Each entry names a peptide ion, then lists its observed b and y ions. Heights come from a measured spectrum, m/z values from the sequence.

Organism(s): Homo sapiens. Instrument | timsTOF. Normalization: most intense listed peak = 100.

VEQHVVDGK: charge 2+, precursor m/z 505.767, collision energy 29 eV
{229.118, 34} (b_2+)
{319.161, 21} (y_3+)
{357.177, 25} (b_3+)
{418.230, 20} (y_4+)
{494.236, 100} (b_4+)
{517.298, 18} (y_5+)
{593.304, 27} (b_5+)
{654.357, 89} (y_6+)
{692.373, 32} (b_6+)
{782.416, 24} (y_7+)
{807.400, 19} (b_7+)
{864.421, 14} (b_8+)
{911.458, 24} (y_8+)

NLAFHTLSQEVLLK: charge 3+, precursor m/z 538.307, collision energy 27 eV
{365.229, 55} (y_6++)
{373.281, 38} (y_3+)
{408.745, 100} (y_7++)
{584.340, 85} (y_10++)
{601.392, 31} (y_5+)
{620.820, 54} (b_11++)
{657.874, 46} (y_11++)
{684.346, 15} (b_6+)
{693.393, 46} (y_12++)
{729.451, 33} (y_6+)
{749.935, 88} (y_13++)
{816.483, 20} (y_7+)
{929.567, 29} (y_8+)
{1030.614, 30} (y_9+)

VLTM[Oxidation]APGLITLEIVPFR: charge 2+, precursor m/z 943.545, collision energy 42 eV
{213.160, 32} (b_2+)
{419.240, 100} (y_3+)
{461.243, 39} (b_4+)
{518.309, 35} (y_4+)
{532.280, 86} (b_5+)
{629.333, 15} (b_6+)
{631.393, 25} (y_5+)
{686.354, 15} (b_7+)
{760.435, 28} (y_6+)
{799.438, 19} (b_8+)
{873.519, 14} (y_7+)
{912.522, 23} (b_9+)
{974.567, 22} (y_8+)
{1013.570, 13} (b_10+)
{1087.651, 27} (y_9+)
{1126.654, 13} (b_11+)
{1200.735, 16} (y_10+)
{1255.697, 13} (b_12+)
{1257.757, 22} (y_11+)
{1354.809, 43} (y_12+)
{1368.781, 8} (b_13+)
{1425.846, 14} (y_13+)
{1467.849, 12} (b_14+)
{1572.882, 8} (y_14+)